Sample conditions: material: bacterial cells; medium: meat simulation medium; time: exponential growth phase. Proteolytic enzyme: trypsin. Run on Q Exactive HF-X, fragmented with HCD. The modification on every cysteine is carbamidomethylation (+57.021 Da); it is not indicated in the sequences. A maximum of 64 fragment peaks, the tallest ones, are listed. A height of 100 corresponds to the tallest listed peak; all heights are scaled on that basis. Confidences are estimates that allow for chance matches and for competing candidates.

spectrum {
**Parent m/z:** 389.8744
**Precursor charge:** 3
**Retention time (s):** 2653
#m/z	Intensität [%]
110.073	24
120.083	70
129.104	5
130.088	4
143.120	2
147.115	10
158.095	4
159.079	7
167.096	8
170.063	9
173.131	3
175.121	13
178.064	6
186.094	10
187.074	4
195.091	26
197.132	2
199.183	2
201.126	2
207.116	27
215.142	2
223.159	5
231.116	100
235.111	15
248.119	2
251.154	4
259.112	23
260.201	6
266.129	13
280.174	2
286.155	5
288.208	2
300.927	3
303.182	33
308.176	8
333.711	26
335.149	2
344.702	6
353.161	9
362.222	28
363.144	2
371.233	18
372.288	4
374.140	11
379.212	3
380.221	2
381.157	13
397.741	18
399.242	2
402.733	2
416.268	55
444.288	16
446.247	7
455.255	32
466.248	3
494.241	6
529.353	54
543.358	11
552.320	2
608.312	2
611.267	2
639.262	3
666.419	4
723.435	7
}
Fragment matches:
y1 +R	175.121
y3 +GA	303.182
y4 +L	416.268
y5 +I	529.353
y6 +H	666.419
y6++	333.711
y7 +G	723.435
y7++	362.222
y8++ +A	397.741
y9++ +D	455.255
b2 +(pyro)-EF	259.112
b3 +D	374.140
b6 +AGH	639.262
y1-NH3	158.095
y3-NH3	286.155
y4-NH3	399.242
y9-H2O++	446.247
a2	231.116
a6	611.267
internal DA-CO	159.079
internal GH-CO	167.096
internal DA	187.074
internal GH	195.091
internal HI-CO	223.159
internal HI	251.154
internal AGH	266.129
internal GHI	308.176
internal AGHI	379.212
internal DAGH	381.157
H immonium	110.073
F immonium	120.083
Suggested sequence: (pyro)-EFDAGHILGAR
Estimated probability: 75%
Runners-up: none close